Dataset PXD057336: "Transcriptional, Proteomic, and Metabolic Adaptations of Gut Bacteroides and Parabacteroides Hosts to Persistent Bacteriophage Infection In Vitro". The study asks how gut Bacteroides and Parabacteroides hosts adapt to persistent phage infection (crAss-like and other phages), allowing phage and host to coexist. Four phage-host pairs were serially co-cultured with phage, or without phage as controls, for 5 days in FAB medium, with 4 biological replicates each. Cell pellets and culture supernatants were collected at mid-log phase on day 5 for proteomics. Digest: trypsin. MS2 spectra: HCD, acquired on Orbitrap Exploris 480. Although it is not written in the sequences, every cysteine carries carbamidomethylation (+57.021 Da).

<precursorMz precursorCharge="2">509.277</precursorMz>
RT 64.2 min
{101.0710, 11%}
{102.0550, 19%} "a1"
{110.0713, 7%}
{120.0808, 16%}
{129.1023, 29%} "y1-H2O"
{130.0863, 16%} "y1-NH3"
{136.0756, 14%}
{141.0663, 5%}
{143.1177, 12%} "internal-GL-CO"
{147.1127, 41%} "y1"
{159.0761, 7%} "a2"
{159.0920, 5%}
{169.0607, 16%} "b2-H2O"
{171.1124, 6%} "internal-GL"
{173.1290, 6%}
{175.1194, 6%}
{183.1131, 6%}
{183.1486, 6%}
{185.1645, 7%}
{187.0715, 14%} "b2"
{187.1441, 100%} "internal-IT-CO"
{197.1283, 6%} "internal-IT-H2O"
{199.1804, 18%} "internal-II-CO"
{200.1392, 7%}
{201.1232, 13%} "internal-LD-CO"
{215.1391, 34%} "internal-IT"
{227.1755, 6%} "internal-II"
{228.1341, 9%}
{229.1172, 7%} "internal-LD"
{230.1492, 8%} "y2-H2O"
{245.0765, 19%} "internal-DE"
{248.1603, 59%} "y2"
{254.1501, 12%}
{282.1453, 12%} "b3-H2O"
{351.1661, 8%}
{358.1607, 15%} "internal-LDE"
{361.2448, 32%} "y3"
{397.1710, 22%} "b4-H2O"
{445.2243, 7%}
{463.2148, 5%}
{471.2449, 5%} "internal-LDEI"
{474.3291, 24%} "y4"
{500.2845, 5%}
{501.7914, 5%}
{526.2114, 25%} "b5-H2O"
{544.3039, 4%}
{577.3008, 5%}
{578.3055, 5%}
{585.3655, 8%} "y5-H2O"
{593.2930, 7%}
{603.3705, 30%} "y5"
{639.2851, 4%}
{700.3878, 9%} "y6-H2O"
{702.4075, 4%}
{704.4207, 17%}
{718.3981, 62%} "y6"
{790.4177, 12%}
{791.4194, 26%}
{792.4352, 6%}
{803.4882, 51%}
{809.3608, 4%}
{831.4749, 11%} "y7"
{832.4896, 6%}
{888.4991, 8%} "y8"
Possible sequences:
#1 EGLDEIITK: secure, 99%
Modifications: none
Monoisotopic mass: 1016.5390 Da
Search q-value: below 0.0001
Observed mass: 1016.539 Da